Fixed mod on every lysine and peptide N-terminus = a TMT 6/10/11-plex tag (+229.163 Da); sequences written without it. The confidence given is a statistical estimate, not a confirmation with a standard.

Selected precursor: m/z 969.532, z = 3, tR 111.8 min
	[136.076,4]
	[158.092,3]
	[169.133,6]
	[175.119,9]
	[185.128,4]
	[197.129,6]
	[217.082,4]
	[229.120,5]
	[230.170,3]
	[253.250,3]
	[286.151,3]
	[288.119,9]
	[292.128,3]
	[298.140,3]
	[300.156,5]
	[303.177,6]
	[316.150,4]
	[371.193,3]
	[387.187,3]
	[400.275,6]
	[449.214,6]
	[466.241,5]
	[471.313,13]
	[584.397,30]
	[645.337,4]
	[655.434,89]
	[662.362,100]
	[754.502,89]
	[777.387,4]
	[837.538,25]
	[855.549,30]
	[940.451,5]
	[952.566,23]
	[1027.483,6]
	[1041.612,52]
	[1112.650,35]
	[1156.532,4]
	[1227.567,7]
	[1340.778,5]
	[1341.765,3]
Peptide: GIALAVTDAALDLILAESYDPVYGAR
Confidence in the match: high
Runners-up: none
Modified residues: only the fixed ones
Chemical formula: C129[13C]4H213N30[15N]O41
Calculated mass: 2905.5640 Da
Source protein: Chaperone protein ClpB1 (KIW84_041583, A0A9D4XD03)
Organism: Pisum sativum
Residues the ladder does not order: G1-I2, D8-A9, L11-L15, P21-V22, G24-A25
Ions assigned:
Y immonium: 136.076
y1-17: 158.092
internal-PV-28: 169.133
y1: 175.119
internal-IA: 185.128
internal-PV: 197.129
internal-TD: 217.082
internal-LD: 229.120
intact tag: 230.170
y3-17: 286.151
internal-TDA: 288.119
internal-YGA: 292.128
internal-VTD-18: 298.140
internal-ALD: 300.156
y3: 303.177
internal-VTD: 316.150
internal-DAAL: 371.193
internal-AVTD: 387.187
b2: 400.275
y4-17: 449.214
y4: 466.241
b3: 471.313
b4: 584.397
y6-17: 645.337
b5: 655.434
y6: 662.362
b6: 754.502
y7: 777.387
b7-18: 837.538
b7: 855.549
y8: 940.451
b8-18: 952.566
y9: 1027.483
b9: 1041.612
b10: 1112.650
y10: 1156.532
y11: 1227.567

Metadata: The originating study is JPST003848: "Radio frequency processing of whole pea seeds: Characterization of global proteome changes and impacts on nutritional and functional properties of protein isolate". Sample organism: Lathyrus oleraceus subsp. oleraceus. Conditions of this sample: material: seed protein isolate. Proteins were subjected to digestion with trypsin. Measured on Q Exactive.